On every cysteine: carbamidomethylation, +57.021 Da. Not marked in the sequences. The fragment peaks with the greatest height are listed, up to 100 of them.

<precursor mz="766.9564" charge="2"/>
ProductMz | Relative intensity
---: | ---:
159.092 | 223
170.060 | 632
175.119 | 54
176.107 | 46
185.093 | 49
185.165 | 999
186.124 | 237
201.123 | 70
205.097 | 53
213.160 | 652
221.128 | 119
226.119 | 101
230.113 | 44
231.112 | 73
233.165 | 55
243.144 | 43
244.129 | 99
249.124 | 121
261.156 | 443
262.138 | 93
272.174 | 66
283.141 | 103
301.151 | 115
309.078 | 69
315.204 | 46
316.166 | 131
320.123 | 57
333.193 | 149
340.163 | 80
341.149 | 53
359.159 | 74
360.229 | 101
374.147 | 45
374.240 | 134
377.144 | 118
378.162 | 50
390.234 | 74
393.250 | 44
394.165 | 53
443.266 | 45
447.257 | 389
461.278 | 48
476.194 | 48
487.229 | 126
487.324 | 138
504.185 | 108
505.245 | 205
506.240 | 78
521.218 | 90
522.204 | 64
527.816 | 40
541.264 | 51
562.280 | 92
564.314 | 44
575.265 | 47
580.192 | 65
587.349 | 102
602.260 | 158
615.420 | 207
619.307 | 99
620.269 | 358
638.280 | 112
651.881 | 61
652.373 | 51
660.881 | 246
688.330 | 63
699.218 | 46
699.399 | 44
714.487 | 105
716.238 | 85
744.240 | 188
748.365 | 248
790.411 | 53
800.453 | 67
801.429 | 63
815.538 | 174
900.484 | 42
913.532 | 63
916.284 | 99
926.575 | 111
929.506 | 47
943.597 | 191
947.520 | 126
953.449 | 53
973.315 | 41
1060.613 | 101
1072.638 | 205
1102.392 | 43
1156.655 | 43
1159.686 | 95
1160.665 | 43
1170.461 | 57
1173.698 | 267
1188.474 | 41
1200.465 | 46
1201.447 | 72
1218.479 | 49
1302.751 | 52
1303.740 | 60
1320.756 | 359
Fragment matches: {"y2": 261.156, "y3": 374.240, "y4": 487.324, "y5": 615.420, "y6": 714.487, "y7": 815.538, "y8": 943.597, "y9": 1072.638, "y10": 1173.698, "y10^2": 587.349, "y11": 1320.756, "y11^2": 660.881, "b2": 213.160, "b3": 360.229, "b4": 461.278, "b10": 1159.686, "y2-H2O": 243.144, "y2-NH3": 244.129, "y8-NH3": 926.575, "y9-H2O^2": 527.816, "y10-NH3": 1156.655, "y11-H2O": 1302.751, "y11-NH3": 1303.740, "y11-H2O^2": 651.881, "y11-NH3^2": 652.373, "b4-H2O": 443.266, "b8-H2O": 900.484, "a2": 185.165, "int TV": 201.123, "int FT-CO": 221.128, "int QT": 230.113, "int FT-H2O": 231.112, "int FT": 249.124, "int TEQ-H2O": 341.149, "int TEQ": 359.159}
Suggested sequence: VIFTEQTVKLINK
Certainty: 0.99
Chemical formula: C71H121N17O20
Error: +0.6 ppm
Precursor neutral mass: 1531.898 Da
Order not fixed by the main ion series: V1-I2, N12-K13

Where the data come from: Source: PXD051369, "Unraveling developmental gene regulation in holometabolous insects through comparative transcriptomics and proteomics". The material is from Bombyx mori. Sample details: material: whole animal; time: egg, freshly laid (white); stage: egg. The sample was digested using trypsin. Recorded with HCD fragmentation (instrument: Orbitrap Exploris 480).